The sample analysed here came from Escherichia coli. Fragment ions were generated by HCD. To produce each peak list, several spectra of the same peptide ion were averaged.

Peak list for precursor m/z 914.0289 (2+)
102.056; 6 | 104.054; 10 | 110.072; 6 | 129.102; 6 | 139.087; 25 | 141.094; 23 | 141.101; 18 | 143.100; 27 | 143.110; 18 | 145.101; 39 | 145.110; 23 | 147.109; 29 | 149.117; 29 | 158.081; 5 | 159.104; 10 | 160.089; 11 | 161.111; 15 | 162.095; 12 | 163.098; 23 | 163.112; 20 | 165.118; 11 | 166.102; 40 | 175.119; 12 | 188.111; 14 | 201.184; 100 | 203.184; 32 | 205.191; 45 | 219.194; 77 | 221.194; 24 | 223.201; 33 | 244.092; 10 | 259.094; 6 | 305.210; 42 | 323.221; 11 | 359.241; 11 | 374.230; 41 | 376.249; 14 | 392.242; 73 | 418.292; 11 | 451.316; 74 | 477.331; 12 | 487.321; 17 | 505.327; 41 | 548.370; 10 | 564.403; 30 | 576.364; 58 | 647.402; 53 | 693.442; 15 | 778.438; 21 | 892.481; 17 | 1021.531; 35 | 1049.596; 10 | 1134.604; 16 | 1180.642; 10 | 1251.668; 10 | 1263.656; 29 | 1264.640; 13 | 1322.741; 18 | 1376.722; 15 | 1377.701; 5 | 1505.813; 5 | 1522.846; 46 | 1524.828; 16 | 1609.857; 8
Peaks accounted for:
| m/z | ion |
|---|---|
| 102.056 | imm E |
| 104.054 | imm M |
| 305.210 | tag ion |
| 392.242 | b1 |
| 451.316 | y1 |
| 477.331 | a2 |
| 487.321 | b2-H2O |
| 505.327 | b2 |
| 548.370 | a3 |
| 564.403 | y2 |
| 576.364 | b3 |
| 647.402 | b4 |
| 693.442 | y3 |
| 778.438 | b5 |
| 892.481 | b6 |
| 1021.531 | b7 |
| 1049.596 | y6 |
| 1134.604 | b8 |
| 1180.642 | y7 |
| 1251.668 | y8 |
| 1263.656 | b9 |
| 1264.640 | b9 M+1 |
| 1322.741 | y9 |
| 1376.722 | b10 |
Candidate sequences:
- (itraq8)-SIAAMNELELK(itraq8) 99%
Elemental formula: C66[13C]14H139N19[15N]2O24S
Calculated monoisotopic mass: 1826.0433 Da
Matched intensity: 41%
Backbone bonds with an ion: 10 of 10
From protein: Enoyl-[acyl-carrier-protein] reductase [NADH] FabI (fabI, P0AEK4)
Residues: 252-262
Protein's organism: Escherichia coli